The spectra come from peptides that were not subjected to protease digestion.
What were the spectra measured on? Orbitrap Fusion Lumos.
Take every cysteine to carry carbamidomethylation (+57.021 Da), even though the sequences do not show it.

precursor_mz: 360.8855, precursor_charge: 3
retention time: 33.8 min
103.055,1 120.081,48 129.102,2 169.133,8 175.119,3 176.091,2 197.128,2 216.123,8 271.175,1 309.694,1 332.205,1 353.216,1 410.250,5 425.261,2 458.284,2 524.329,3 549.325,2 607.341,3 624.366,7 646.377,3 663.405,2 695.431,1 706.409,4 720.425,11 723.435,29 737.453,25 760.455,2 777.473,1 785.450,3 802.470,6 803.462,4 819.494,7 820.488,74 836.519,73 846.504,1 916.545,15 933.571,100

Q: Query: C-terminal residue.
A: That is leucine or isoleucine (L/I).

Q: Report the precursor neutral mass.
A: The calculation (m/z − 1.00728) × 3 returns 1079.635 Da.

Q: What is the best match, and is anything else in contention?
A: FPVGRVHRL
Certainty: firm, 99%
Other possibilities: none

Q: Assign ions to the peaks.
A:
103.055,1 [unassigned] 120.081,48 [imm(F)] 129.102,2 [unassigned] 169.133,8 [int. PV-CO] 175.119,3 [unassigned] 176.091,2 [unassigned] 197.128,2 [int. PV] 216.123,8 [unassigned] 271.175,1 [y2-NH3+] 309.694,1 [unassigned] 332.205,1 [y5-NH3++] 353.216,1 [unassigned] 410.250,5 [y7-NH3++] 425.261,2 [y3+] 458.284,2 [unassigned] 524.329,3 [y4+] 549.325,2 [unassigned] 607.341,3 [unassigned] 624.366,7 [unassigned] 646.377,3 [int. PVGRVH] 663.405,2 [y5-NH3+] 695.431,1 [unassigned] 706.409,4 [unassigned] 720.425,11 [y6-NH3+] 723.435,29 [unassigned] 737.453,25 [y6+] 760.455,2 [unassigned] 777.473,1 [unassigned] 785.450,3 [unassigned] 802.470,6 [unassigned] 803.462,4 [unassigned] 819.494,7 [y7-NH3+] 820.488,74 [unassigned] 836.519,73 [y7+] 846.504,1 [unassigned] 916.545,15 [y8-NH3+] 933.571,100 [y8+]

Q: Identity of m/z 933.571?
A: The ion observed at m/z 933.571 is y8+. It represents the last 8 residues (PVGRVHRL), charge 1+.